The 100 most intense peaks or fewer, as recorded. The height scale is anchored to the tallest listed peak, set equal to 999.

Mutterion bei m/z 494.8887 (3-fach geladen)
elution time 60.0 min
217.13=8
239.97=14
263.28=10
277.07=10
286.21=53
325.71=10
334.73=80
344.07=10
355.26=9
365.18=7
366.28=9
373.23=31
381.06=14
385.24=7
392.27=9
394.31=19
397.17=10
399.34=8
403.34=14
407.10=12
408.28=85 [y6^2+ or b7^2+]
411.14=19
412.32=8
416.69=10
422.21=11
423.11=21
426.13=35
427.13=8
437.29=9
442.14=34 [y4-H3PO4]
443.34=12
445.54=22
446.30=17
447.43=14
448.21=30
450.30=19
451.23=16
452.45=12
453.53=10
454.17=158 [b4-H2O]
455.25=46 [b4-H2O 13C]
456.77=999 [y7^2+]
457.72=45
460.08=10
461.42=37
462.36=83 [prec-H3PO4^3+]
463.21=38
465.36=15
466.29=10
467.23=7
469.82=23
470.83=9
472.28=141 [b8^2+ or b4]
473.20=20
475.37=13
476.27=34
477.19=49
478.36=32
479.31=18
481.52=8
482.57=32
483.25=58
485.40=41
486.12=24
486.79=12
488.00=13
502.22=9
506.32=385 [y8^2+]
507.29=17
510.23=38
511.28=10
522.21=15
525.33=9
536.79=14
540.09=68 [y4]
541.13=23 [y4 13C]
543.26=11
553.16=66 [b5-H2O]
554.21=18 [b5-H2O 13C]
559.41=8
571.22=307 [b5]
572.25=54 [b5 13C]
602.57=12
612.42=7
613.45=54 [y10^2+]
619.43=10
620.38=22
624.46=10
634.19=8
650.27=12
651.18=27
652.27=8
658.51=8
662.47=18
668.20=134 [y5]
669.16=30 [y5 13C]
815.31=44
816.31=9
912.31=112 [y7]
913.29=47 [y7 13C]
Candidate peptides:
1. EQDVVPFQES(+79.97)PK 0.99
Chemical formula: C62H96N15O25P; Calculated mass: 1481.6439 Da; Precursor error: +0.2 ppm; Matched intensity: 66%; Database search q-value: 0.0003; Protein: SH3 and multiple ankyrin repeat domains protein 1 (Shank1, D3YZU1); Protein's organism: Mus musculus; Measured neutral mass: 1481.644 Da; Order taken from the database: E1-Q2, D3-V4, P6-F7, E9-K12

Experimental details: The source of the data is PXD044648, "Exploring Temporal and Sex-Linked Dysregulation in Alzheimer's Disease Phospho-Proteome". organism=Mus musculus. Sample conditions: material: hippocampus; time: 9 months of age; extract: TiO2-enriched phosphopeptides. Digestion of the proteins employed trypsin. MS2 spectra: CID, acquired on LTQ Orbitrap Elite. Fragment tolerance: 0.5 m/z.